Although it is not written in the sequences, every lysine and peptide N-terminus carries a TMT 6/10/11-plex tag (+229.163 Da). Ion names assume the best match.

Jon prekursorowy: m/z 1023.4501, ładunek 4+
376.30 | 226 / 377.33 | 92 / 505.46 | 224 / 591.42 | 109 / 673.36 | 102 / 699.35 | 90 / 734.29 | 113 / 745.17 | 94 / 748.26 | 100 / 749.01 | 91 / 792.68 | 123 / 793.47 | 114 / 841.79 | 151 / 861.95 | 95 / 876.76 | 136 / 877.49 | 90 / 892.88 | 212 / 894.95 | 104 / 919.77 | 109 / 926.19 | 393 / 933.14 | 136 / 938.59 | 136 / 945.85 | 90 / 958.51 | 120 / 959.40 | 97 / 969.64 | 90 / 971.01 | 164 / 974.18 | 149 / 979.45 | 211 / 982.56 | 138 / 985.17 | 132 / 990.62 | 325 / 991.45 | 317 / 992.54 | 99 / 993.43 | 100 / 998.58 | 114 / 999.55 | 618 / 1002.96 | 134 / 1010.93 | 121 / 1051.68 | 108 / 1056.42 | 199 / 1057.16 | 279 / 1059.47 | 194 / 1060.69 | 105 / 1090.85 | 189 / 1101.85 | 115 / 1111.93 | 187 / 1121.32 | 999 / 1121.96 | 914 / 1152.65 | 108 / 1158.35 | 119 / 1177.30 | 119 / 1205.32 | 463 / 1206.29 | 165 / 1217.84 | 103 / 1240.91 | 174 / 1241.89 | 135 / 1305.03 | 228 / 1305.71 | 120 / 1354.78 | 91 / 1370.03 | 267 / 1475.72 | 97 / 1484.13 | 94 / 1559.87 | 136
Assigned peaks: y1 = 376.30, y2 = 505.46, y6 = 1059.47, y8 = 1354.78, y13^2 = 926.19, y14^2 = 990.62, b15^2 = 1121.32, b17^2 = 1205.32, b18^2 = 1240.91, b19^2 = 1305.03
Possible identities: {"KSAFELLM[+15.9949]DDDEQDEPAAQES[+79.9663]QS[+79.9663]EEEEK": 0.98}
Modified residues: oxidation on M8, phosphorylation on S21 and phosphorylation on S23
Theoretical neutral mass: 4089.7783 Da
Cleavages seen: 9 of 27
From protein: Eukaryotic translation initiation factor 5B (eIF5B, Q9NJH7)
Residues: 91-118
Neutral mass: 4089.771 Da
Order not shown by the fragments: K1-D14, P16-A17, S21-Q22, S23-E26

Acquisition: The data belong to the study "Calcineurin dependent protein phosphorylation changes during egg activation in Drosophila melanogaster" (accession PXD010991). The sample was sourced from Drosophila melanogaster. Conditions of this sample: material: mature oocytes and activated unfertilized eggs (mixed in TMT set); extract: global proteome (high-pH reversed-phase fractions combined); mixed conditions: control and calcineurin-perturbed germline, oocyte and activated egg. Enzyme used for proteolysis: trypsin. The measurements were made on Orbitrap Fusion. Low-resolution MS/MS; allow 0.5 m/z on fragment masses.